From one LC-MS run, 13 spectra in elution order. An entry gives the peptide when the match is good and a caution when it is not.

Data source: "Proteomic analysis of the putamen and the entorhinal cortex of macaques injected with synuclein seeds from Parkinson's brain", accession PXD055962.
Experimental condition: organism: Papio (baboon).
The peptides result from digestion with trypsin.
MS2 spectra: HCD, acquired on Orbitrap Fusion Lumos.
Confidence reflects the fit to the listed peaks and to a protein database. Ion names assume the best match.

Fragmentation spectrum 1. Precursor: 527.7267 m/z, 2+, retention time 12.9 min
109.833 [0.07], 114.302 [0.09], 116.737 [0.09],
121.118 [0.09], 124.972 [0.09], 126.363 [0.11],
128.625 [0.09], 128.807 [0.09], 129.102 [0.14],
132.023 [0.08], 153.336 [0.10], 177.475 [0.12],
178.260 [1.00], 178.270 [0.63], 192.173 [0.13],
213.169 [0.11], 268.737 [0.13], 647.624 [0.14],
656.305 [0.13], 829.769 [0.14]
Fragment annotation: -
Suggested sequence: KC(+57.02)DSDHHR
Assignment confidence: 0.60

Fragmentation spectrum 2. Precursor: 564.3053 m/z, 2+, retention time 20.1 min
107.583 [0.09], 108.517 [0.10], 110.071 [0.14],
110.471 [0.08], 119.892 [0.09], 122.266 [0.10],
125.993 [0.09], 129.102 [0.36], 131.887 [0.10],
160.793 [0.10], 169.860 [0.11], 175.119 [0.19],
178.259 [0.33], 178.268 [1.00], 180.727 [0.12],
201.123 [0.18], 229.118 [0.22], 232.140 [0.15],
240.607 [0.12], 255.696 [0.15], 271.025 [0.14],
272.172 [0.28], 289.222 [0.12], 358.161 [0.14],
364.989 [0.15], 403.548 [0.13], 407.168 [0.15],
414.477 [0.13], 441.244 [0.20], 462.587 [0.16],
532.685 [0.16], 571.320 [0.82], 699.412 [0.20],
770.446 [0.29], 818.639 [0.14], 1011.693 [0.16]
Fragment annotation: 175.119 y1+ +R, 232.140 y2+ +G, 571.320 y5+ +PLE, 699.412 y6+ +K, 770.446 y7+ +A, 229.118 b2+ +VE, 358.161 b3+ +E, 441.244 y8-H2O++, 201.123 a2+
Suggested sequence: VEEAKPLEGR
Assignment confidence: 0.99
Monoisotopic mass: 1126.5982 Da; Error: -1.9 ppm; Backbone bonds with an ion: 6 of 9

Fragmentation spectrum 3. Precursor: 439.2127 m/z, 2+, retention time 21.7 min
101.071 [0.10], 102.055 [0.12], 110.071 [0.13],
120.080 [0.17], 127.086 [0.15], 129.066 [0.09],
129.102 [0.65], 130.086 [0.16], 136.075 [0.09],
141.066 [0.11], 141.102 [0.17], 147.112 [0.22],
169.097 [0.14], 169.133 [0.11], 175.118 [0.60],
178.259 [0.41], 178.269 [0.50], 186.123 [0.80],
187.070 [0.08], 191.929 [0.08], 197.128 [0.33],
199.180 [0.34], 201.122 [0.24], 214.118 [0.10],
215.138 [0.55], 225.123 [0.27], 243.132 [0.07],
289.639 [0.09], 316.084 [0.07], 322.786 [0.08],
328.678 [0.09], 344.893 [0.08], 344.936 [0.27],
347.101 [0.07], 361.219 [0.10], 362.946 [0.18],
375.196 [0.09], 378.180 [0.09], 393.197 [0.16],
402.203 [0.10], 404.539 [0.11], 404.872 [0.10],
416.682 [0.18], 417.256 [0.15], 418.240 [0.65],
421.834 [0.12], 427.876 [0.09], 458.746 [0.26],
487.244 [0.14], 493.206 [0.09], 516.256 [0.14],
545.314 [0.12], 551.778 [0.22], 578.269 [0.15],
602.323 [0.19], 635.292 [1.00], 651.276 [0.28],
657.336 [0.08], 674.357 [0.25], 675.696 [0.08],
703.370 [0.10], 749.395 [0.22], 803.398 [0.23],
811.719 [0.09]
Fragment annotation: 175.118 y1+ +R, 361.219 y3+ +SV, 418.240 y4+ +G, 578.269 y5+ +C(+57.02), 289.639 y5++, 635.292 y6+ +G, 243.132 b2+ +EL, 225.123 b2-H2O+, 102.055 a1+, 215.138 a2+
Suggested sequence: ELGC(+57.02)GSVR
Assignment confidence: 0.99
Monoisotopic mass: 876.4124 Da; Error: -1.7 ppm; Backbone bonds with an ion: 5 of 7
Looks chimeric with: NVADLEEQNKR (3+, m/z 439.22): 214.118 b2+, 417.256 y3+, 545.314 y4+, 674.357 y5+, 803.398 y6+

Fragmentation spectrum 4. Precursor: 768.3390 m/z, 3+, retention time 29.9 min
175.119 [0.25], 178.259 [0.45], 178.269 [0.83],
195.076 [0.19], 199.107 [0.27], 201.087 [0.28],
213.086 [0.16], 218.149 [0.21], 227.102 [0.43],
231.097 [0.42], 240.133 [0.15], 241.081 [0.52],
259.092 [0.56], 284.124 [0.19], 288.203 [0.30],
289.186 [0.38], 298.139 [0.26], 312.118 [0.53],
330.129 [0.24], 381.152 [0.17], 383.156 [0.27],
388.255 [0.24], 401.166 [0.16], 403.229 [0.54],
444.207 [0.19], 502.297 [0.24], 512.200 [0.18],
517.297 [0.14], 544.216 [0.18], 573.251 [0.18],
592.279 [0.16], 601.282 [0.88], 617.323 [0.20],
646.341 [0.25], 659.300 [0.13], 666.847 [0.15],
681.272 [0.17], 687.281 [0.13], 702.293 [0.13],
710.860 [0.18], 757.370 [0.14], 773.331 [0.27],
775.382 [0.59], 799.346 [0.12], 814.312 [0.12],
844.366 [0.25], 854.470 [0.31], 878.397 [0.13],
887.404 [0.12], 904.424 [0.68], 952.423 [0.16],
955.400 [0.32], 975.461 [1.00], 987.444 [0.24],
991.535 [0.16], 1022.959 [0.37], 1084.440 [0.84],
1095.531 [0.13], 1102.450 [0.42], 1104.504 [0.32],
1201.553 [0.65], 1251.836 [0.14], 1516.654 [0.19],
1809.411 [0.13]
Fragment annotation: 218.149 y2+ +AK, 289.186 y3+ +A, 388.255 y4+ +V, 517.297 y5+ +E, 646.341 y6+ +E, 775.382 y7+ +E, 904.424 y8+ +E, 975.461 y9+ +A, 1104.504 y10+ +E, 1201.553 y11+ +P, 601.282 y11++, 1516.654 y14+ +GEE, 887.404 y16++ +EK, 987.444 y18++ +AE, 1022.959 y19++ +A, 259.092 b2+ +EE, 330.129 b3+ +A, 401.166 b4+ +A, 844.366 b8+, 1102.450 b10+ +EE, 757.370 y7-H2O+, 444.207 y8-NH3++, 592.279 y11-H2O++, 878.397 y16-H2O++, 241.081 b2-H2O+, 312.118 b3-H2O+, 383.156 b4-H2O+, 512.200 b5-H2O+, 955.400 b9-H2O+, 1084.440 b10-H2O+, 231.097 a2+, 199.107 int(EP-CO), 201.087 int(EA), 227.102 int(EP), 298.139 int(PEA)
Suggested sequence: EEAAEEKGEEPEAEEEEVAAK
Assignment confidence: 0.99
Monoisotopic mass: 2301.9972 Da; Error: -0.9 ppm; Backbone bonds with an ion: 16 of 20

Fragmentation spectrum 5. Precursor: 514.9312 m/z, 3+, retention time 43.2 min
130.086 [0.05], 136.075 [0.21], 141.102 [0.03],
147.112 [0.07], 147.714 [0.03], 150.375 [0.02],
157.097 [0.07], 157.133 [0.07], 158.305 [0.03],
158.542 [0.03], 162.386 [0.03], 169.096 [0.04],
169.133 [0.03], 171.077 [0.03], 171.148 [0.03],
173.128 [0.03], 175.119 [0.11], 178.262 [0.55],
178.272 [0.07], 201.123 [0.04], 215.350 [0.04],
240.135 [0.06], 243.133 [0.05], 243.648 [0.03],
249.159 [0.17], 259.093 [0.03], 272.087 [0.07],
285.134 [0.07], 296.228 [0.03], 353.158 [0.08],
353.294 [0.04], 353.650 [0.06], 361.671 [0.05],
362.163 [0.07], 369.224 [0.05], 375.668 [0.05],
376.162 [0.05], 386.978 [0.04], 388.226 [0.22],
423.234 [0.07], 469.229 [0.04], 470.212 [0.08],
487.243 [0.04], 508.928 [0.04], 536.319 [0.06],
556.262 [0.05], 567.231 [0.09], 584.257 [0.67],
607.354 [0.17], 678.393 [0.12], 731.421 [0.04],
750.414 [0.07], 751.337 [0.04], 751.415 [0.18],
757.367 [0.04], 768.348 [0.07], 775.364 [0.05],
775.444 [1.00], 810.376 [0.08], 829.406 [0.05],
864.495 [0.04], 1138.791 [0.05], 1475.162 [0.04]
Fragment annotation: 175.119 y1+ +R, 423.234 y3+ +TF, 536.319 y4+ +L, 607.354 y5+ +A, 678.393 y6+ +A, 775.444 y7+ +P, 388.226 y7++, 285.134 b2+ +HF, 470.212 b4+ +AN, 584.257 b5+ +N, 768.348 b7+ +PS, 567.231 b5-NH3+, 375.668 b7-H2O++, 376.162 b7-NH3++, 556.262 a5+, 508.928 precursor-H2O+++, 141.102 int(PA-CO), 169.096 int(PA), 240.135 int(PAA)
Suggested sequence: HFANNPSPAALTFR
Assignment confidence: 0.99
Monoisotopic mass: 1541.7739 Da; Error: -1.4 ppm; Backbone bonds with an ion: 9 of 13

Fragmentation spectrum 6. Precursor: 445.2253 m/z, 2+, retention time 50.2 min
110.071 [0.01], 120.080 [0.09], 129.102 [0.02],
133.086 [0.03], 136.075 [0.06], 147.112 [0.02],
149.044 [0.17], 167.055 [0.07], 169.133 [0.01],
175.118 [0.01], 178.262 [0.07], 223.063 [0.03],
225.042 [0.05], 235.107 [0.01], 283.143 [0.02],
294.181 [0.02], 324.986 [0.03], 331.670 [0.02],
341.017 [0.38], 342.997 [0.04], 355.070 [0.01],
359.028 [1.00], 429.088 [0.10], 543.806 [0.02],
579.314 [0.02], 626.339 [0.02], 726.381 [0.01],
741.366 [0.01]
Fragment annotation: 147.112 y1+ +K, 294.181 y2+ +F, 579.314 y5+ +AVD, 726.381 y6+ +F, 129.102 y1-H2O+, 283.143 a2+, 120.080 F immonium, 136.075 Y immonium
Suggested sequence: YFAVDFK
Assignment confidence: 0.90
Monoisotopic mass: 888.4382 Da; Error: -2.4 ppm; Backbone bonds with an ion: 4 of 6

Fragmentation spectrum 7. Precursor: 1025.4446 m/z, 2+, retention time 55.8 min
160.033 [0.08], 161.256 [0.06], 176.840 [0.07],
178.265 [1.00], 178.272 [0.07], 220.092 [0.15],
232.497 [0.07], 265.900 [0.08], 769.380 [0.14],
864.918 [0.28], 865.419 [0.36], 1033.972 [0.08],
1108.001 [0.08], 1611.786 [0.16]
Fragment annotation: 220.092 y2+ +SN, 769.380 b7+
Suggested sequence: NLQDGQISDTGDLGEDTASN
Assignment confidence: 0.60

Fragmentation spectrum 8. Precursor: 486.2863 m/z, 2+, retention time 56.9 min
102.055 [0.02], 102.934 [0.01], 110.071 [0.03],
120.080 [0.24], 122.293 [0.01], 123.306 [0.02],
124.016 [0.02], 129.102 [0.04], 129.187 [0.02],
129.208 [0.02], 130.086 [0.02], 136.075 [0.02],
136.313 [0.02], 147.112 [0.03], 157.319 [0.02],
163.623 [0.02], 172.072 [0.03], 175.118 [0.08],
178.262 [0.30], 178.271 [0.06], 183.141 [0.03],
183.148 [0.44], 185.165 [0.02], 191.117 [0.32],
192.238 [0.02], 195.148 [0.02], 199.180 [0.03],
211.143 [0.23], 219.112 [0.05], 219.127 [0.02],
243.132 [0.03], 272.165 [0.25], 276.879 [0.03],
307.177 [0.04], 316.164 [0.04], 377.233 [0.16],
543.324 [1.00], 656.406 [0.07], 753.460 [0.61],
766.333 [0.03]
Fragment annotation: 175.118 y1+ +R, 543.324 y5+, 272.165 y5++, 656.406 y6+ +L, 753.460 y7+ +P, 377.233 y7++, 219.112 b2+ +AF, 316.164 b3+ +P, 191.117 a2+, 183.148 int(PL-CO), 211.143 int(PL), 120.080 F immonium
Suggested sequence: AFPLPALSR
Assignment confidence: 0.95
Monoisotopic mass: 970.5600 Da; Error: -2.0 ppm; Backbone bonds with an ion: 4 of 8

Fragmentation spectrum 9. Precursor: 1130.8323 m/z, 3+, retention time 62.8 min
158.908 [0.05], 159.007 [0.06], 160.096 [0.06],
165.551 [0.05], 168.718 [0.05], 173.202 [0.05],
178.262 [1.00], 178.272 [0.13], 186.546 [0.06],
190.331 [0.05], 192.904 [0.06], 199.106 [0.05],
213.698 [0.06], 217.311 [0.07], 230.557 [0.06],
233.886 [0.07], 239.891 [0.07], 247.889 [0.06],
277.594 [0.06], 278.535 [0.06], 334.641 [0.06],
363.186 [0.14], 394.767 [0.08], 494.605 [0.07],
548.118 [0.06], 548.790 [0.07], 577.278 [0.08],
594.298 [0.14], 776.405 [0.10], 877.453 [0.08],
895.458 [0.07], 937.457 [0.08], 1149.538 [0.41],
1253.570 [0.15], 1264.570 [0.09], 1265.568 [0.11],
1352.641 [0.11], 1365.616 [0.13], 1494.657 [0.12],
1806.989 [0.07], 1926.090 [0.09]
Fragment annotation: 363.186 y3+ +SEK, 577.278 y5+ +DV, 937.457 y8+ +FVN, 1149.538 y10+ +PD, 1264.570 y11+ +D, 1365.616 y12+ +T, 1494.657 y13+ +E, 594.298 b7+, 895.458 b10+ +SIT, 1253.570 b13+ +QDD, 1352.641 b14+ +V, 776.405 b9-H2O+, 877.453 b10-H2O+, 1265.568 y11+ isotope
Suggested sequence: ASAGHAVSITQDDVGADDWETDPDFVNDVSEK
Assignment confidence: 0.90
Monoisotopic mass: 3389.4808 Da; Error: -1.7 ppm; Backbone bonds with an ion: 11 of 31

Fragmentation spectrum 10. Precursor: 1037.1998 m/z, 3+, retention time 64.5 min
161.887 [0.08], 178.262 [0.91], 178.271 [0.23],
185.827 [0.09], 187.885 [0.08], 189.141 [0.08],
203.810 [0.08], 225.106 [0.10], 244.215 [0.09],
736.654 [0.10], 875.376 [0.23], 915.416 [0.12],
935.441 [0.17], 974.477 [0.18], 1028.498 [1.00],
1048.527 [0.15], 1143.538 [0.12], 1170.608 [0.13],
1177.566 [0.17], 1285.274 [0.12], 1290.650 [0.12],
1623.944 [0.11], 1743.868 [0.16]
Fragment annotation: 935.441 y9+, 1048.527 y10+ +I, 1177.566 y11+ +E, 1290.650 y12+ +I, 1743.868 y16+, 974.477 b10+
Suggested sequence: TVSSAAAEKEPVPVPVQEIEIDSTTELGGR
Assignment confidence: 0.60

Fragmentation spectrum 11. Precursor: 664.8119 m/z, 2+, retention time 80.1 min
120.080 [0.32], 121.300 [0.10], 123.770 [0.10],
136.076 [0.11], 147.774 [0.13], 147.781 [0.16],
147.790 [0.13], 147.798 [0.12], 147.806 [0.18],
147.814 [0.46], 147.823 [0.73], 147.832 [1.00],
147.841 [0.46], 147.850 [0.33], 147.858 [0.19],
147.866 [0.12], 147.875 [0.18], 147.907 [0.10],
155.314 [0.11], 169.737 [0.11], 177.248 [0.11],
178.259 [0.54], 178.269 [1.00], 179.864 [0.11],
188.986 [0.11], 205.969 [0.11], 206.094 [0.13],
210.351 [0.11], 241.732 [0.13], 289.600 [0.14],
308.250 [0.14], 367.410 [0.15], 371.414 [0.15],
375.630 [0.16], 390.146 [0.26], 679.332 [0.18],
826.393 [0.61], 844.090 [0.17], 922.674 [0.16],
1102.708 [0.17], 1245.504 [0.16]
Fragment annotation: 679.332 y6+, 826.393 y7+ +F, 390.146 b3+ +(-17.03)-QFM, 120.080 F immonium
Suggested sequence: (-17.03)-QFMIFTQSSEK
Assignment confidence: 0.90
Monoisotopic mass: 1327.6118 Da; Error: -1.9 ppm; Backbone bonds with an ion: 3 of 10

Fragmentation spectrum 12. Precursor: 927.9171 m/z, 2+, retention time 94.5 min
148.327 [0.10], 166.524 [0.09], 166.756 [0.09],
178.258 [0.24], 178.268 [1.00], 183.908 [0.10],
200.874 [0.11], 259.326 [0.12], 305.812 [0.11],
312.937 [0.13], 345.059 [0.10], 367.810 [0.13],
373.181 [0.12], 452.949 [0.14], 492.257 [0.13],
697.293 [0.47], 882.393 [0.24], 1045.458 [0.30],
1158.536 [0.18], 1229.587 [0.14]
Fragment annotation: 492.257 y4+, 882.393 y7+ +C(+57.02)VM, 1045.458 y8+ +Y, 1158.536 y9+ +L, 1229.587 y10+ +A, 697.293 b6+
Suggested sequence: (-17.03)-QVWDNALYC(+57.02)VMGPYR
Assignment confidence: 0.90
Monoisotopic mass: 1853.8229 Da; Error: -1.8 ppm; Backbone bonds with an ion: 5 of 14

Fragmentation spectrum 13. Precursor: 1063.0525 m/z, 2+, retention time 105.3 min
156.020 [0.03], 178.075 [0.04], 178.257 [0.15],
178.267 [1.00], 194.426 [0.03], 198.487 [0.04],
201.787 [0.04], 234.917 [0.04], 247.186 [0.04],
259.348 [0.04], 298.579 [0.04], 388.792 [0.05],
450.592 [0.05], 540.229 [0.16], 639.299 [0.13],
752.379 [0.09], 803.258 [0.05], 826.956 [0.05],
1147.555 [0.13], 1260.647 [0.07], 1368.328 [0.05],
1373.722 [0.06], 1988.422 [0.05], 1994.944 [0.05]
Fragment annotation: 1147.555 y11+, 1260.647 y12+ +L, 1373.722 y13+ +L, 540.229 b5+, 639.299 b6+ +V, 752.379 b7+ +L
Suggested sequence: (-17.03)-QEAIDVLLLGNTLNSDLADK
Assignment confidence: 0.90
Monoisotopic mass: 2124.0950 Da; Error: -2.2 ppm; Backbone bonds with an ion: 5 of 19